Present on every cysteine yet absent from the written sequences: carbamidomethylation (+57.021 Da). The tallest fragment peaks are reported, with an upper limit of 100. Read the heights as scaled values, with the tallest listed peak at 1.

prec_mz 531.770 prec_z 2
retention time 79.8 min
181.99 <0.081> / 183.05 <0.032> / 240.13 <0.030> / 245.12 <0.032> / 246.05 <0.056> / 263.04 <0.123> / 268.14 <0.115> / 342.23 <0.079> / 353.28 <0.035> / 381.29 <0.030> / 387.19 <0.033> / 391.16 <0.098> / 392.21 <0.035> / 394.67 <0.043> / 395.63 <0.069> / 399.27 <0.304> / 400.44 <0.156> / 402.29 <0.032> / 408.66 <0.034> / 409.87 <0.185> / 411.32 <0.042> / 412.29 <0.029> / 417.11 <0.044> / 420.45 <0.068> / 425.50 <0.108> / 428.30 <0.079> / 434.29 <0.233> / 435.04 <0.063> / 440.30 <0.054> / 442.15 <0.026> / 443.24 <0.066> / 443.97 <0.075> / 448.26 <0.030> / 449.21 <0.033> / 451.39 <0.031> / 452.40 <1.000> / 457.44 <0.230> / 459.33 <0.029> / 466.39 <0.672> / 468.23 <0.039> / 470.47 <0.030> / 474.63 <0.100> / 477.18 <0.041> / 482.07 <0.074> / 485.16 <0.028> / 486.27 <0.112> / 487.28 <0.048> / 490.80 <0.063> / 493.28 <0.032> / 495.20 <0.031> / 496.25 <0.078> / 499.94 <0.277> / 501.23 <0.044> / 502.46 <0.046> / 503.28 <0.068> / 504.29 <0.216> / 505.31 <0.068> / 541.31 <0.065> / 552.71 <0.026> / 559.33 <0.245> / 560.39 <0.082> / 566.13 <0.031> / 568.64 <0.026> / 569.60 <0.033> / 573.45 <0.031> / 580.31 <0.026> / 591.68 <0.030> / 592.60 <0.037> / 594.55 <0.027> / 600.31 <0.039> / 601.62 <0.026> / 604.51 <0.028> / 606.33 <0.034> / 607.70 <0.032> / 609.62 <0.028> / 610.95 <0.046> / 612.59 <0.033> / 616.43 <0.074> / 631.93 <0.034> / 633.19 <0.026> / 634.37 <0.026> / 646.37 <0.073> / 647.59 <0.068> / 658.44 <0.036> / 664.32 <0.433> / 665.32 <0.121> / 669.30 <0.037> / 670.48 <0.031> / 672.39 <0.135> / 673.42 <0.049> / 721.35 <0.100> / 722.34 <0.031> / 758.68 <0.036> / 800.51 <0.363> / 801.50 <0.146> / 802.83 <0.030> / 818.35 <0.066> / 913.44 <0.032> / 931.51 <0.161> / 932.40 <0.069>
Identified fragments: 263.04 (b2), 342.23 (y3), 391.16 (b3), 392.21 (b3 isotope), 399.27 (y4), 409.87 (b7 2+), 466.39 (b8 2+), 474.63 (y8 2+), 486.27 (b4-H2O), 504.29 (b4), 505.31 (b4 isotope), 559.33 (y5), 560.39 (y5 isotope), 646.37 (b5-H2O), 664.32 (b5), 665.32 (b5 isotope), 672.39 (y6), 673.42 (y6 isotope), 721.35 (b6), 722.34 (b6 isotope), 800.51 (y7), 801.50 (y7 isotope), 818.35 (b7), 913.44 (b8-H2O), 931.51 (b8), 932.40 (b8 isotope)
Hits:
* DM[Oxidation]KLCGPLI, near certain
Modified residues: oxidation on M2
Backbone bonds with an ion: 8 of 8
From protein: Saccharopine dehydrogenase [NADP(+), L-glutamate-forming] (lys9, O59711)
Residues: 424-432
Taxon: Schizosaccharomyces pombe
Order not fixed by the main ion series: none

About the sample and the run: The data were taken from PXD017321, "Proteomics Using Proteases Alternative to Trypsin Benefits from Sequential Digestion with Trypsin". The sample under study is from Schizosaccharomyces pombe OY26. Sample conditions: strain: oy26; material: whole cell lysate; extract: in-gel digest with AspN. Digested with Asp-N. Spectra were recorded on LTQ Orbitrap Elite using CID fragmentation. Low-resolution MS/MS; allow 0.5 m/z on fragment masses.